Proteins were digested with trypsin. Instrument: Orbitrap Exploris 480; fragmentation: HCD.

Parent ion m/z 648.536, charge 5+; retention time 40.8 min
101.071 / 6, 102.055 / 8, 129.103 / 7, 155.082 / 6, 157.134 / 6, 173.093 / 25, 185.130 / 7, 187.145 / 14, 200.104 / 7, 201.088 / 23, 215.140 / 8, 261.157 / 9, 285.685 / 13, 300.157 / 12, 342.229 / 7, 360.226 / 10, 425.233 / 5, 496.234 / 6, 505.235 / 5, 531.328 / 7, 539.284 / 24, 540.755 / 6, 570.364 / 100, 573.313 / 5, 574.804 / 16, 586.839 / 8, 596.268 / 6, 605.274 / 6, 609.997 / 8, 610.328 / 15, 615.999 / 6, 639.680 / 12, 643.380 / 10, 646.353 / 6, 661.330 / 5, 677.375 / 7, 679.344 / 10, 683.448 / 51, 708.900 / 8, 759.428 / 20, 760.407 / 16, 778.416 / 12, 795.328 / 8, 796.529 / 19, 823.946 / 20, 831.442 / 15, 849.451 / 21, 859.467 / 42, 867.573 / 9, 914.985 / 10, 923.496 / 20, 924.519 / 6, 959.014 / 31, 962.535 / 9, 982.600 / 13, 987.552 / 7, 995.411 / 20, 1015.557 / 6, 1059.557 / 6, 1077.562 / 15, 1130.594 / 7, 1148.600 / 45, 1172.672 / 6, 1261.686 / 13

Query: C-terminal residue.
Arginine [R].

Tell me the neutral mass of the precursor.
Take the m/z, subtract 1.00728, multiply what remains by 5, and you get 3237.644 Da.

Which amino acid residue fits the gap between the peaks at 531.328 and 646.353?
Subtraction gives 115.025, which matches the residue mass of aspartate (D) (115.027).

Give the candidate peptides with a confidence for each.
{"AELGEHDENITLAQAETMLGKDLLDKVER": 0.99}

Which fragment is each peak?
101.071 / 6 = imm(Q), 102.055 / 8 = imm(E), 129.103 / 7 = n/a, 155.082 / 6 = n/a, 157.134 / 6 = n/a, 173.093 / 25 = a2, 185.130 / 7 = n/a, 187.145 / 14 = n/a, 200.104 / 7 = n/a, 201.088 / 23 = b2, 215.140 / 8 = n/a, 261.157 / 9 = n/a, 285.685 / 13 = n/a, 300.157 / 12 = n/a, 342.229 / 7 = n/a, 360.226 / 10 = n/a, 425.233 / 5 = n/a, 496.234 / 6 = n/a, 505.235 / 5 = n/a, 531.328 / 7 = y4, 539.284 / 24 = n/a, 540.755 / 6 = n/a, 570.364 / 100 = n/a, 573.313 / 5 = y15 3+, 574.804 / 16 = n/a, 586.839 / 8 = y10 2+, 596.268 / 6 = b11-H2O 2+, 605.274 / 6 = b11 2+, 609.997 / 8 = n/a, 610.328 / 15 = n/a, 615.999 / 6 = y16 3+, 639.680 / 12 = y17 3+, 643.380 / 10 = y11 2+, 646.353 / 6 = y5, 661.330 / 5 = n/a, 677.375 / 7 = y18 3+, 679.344 / 10 = n/a, 683.448 / 51 = n/a, 708.900 / 8 = y12 2+, 759.428 / 20 = n/a, 760.407 / 16 = n/a, 778.416 / 12 = n/a, 795.328 / 8 = n/a, 796.529 / 19 = n/a, 823.946 / 20 = y14 2+, 831.442 / 15 = n/a, 849.451 / 21 = n/a, 859.467 / 42 = y15 2+, 867.573 / 9 = n/a, 914.985 / 10 = y16-NH3 2+, 923.496 / 20 = y16 2+, 924.519 / 6 = n/a, 959.014 / 31 = y17 2+, 962.535 / 9 = n/a, 982.600 / 13 = n/a, 987.552 / 7 = y8, 995.411 / 20 = b9, 1015.557 / 6 = y18 2+, 1059.557 / 6 = n/a, 1077.562 / 15 = n/a, 1130.594 / 7 = n/a, 1148.600 / 45 = n/a, 1172.672 / 6 = y10, 1261.686 / 13 = n/a
Further peaks fit a co-eluting peptide: EAVEHIVALDAILPIVNK/3 at m/z 648.71, with y2 261.157, b3 300.157, y3 360.226, y5 570.364, b6 679.344, y6 683.448, b7 778.416, y7 796.529, b8 849.451, y8 867.573, b9 962.535, y9 982.600, b10 1077.562, b11 1148.600, b12 1261.686